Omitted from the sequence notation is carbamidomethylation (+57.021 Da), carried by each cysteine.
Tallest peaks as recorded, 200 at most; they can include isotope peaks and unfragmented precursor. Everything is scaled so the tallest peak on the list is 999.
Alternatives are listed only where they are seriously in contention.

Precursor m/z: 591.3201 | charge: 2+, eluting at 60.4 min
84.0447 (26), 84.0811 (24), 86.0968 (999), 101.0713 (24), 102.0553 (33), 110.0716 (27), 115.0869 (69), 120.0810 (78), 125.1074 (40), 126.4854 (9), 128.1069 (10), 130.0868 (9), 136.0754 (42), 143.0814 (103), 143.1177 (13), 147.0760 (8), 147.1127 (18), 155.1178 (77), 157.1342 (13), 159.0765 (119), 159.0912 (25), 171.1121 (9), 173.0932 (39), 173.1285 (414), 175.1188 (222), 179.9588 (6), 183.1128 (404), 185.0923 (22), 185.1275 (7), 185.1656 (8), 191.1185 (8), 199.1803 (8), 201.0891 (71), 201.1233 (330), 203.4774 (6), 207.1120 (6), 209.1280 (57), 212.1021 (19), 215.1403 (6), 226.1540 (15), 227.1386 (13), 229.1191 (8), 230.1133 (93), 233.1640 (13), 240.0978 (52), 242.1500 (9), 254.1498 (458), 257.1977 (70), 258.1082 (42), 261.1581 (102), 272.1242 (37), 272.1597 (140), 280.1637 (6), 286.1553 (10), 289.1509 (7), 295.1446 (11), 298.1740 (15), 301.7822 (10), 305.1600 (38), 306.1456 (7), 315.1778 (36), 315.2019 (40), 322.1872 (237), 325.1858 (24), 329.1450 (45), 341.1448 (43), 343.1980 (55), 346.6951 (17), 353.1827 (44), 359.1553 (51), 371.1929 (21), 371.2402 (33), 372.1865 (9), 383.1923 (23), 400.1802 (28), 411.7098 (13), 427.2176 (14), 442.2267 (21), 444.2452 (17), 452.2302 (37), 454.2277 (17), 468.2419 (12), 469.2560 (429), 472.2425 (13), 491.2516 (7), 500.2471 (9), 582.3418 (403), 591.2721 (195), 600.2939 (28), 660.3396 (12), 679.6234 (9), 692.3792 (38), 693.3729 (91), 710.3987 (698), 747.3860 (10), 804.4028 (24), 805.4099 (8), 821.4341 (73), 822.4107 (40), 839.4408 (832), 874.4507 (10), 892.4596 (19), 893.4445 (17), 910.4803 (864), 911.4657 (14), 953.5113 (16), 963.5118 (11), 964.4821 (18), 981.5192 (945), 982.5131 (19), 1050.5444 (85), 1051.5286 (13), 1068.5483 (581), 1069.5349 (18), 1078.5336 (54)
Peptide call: LSAAEQLFFR (firm)
Modifications: none
Matched intensity: 89%
Bond coverage: 9 of 9
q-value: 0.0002
Protein match: Uncharacterized protein (SMACR_01089, A0A8S8ZFK4)
Species: Sordaria macrospora
Neutral mass: 1180.626 Da
Specificity: one end was not made by the enzyme
Stretches of unproven order: none
Annotated peaks:
* 84.04 = immonium E-H2O
* 86.10 = immonium L/I
* 101.07 = immonium Q
* 102.06 = immonium E
* 115.09 = internal AA-CO
* 120.08 = immonium F
* 143.08 = internal AA
* 159.08 = internal SA
* 173.09 = internal AE-CO
* 173.13 = a2
* 175.12 = y1
* 183.11 = b2-H2O
* 201.09 = internal AE
* 201.12 = b2
* 212.10 = internal SAA-H2O
* 230.11 = internal SAA
* 233.16 = internal LF-CO
* 240.10 = internal EQ-H2O
* 242.15 = internal QL
* 254.15 = b3-H2O
* 258.11 = internal EQ
* 261.16 = internal LF
* 272.12 = internal AAE
* 272.16 = b3
* 295.14 = internal FF
* 305.16 = y2-NH3
* 315.20 = a4
* 322.19 = y2
* 325.19 = b4-H2O
* 329.15 = internal AEQ
* 343.20 = b4
* 353.18 = internal EQL-H2O
* 359.16 = internal SAAE
* 371.19 = internal EQL
* 400.18 = internal AAEQ
* 411.71 = y6-NH3++
* 442.23 = internal AEQL
* 444.25 = a5
* 452.23 = y3-NH3
* 454.23 = b5-H2O
* 469.26 = y3
* 472.24 = b5
* 582.34 = y4
* 600.29 = b6
* 693.37 = y5-NH3
* 710.40 = y5
* 821.43 = y6-H2O
* 822.41 = y6-NH3
* 839.44 = y6
* 892.46 = y7-H2O
* 893.44 = y7-NH3
* 910.48 = y7
* 963.51 = y8-H2O
* 964.48 = y8-NH3
* 981.52 = y8
* 1050.54 = y9-H2O
* 1051.53 = y9-NH3
* 1068.55 = y9

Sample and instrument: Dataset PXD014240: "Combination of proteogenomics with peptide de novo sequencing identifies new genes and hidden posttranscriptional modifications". Sampled organism(s): Sordaria macrospora. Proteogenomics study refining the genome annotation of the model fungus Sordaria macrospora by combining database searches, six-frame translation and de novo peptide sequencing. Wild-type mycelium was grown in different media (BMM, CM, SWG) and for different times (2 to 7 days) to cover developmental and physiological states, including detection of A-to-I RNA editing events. Experimental condition: strain: R19027 (wild type); genotype: wild type; genome: PRJNA391581; material: mycelium; time: 7 days; medium: BMM liquid medium; method: trypsin digestion, pH 8. Proteins were subjected to digestion with trypsin.